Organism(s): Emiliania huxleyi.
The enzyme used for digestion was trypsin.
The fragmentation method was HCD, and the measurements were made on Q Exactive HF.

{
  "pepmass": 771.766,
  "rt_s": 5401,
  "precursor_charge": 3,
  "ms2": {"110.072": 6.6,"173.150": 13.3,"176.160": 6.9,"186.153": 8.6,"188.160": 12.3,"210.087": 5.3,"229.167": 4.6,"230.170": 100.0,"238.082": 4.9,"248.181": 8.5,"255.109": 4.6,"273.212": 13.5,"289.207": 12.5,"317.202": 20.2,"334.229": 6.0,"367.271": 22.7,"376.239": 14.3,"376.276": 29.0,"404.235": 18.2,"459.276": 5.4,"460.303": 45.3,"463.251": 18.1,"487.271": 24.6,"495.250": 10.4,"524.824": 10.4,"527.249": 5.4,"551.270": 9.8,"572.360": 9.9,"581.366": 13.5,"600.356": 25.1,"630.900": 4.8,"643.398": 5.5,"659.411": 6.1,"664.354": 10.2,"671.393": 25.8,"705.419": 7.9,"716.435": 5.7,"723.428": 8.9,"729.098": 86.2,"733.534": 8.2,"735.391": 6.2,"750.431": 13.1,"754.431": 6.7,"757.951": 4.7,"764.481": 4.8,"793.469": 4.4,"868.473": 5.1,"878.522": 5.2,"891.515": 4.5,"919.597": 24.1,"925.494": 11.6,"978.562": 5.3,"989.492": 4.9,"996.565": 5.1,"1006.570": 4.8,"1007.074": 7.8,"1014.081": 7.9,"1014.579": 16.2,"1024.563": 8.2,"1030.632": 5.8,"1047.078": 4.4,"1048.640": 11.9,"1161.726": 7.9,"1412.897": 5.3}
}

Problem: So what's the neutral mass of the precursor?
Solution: Neutral mass: 2312.276 Da; formula: (m/z − 1.00728) × 3.

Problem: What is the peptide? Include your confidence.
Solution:
1) (+229.16)-SSM(+15.99)LAM(+15.99)NGVLEGEK(+229.16)K(+229.16), probability 99%

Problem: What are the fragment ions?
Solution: 230.170 is cleaved tag, 289.207 is a1, 317.202 is b1, 367.271 is y2++, 376.239 is a2, 376.276 is y1, 404.235 is b2, 460.303 is y4++, 487.271 is b3-CH4SO, 524.824 is y5++, 551.270 is b3, 572.360 is y6-H2O++, 581.366 is y6++, 600.356 is b4-CH4SO, 630.900 is y7++, 659.411 is y8++, 664.354 is b4, 671.393 is b5-CH4SO, 716.435 is y9++, 733.534 is y2, 735.391 is b5, 750.431 is p-CH4SO+++, 919.597 is y4, 989.492 is b8-CH4SO, 1030.632 is y5-H2O, 1048.640 is y5, 1161.726 is y6

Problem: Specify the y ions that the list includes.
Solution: y1, y2, y4, y5, y6, y7, y8 and y9.

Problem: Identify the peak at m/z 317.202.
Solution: That peak, m/z 317.202, is b1: the first residue (S), charge 1+.